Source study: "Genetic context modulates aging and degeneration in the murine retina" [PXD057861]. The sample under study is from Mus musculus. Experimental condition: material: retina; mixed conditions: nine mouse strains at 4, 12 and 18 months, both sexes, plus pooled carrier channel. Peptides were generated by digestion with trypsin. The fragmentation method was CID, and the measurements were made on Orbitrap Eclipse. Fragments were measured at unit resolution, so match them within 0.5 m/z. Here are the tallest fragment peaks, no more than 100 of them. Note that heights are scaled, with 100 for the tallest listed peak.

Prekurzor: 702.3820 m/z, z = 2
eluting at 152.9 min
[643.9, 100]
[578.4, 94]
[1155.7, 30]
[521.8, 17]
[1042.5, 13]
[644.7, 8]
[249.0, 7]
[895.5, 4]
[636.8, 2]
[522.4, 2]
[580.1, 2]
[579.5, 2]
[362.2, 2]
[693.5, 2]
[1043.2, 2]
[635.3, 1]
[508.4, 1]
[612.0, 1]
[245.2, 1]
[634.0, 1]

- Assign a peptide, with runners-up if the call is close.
  (tmtpro)-LTDFNFLMV
Reliability: 99%

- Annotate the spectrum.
  b7 (1155.7); b6 (1042.5); y2 (249.0); b5 (895.5); y3 (362.2)

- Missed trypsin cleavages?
  No.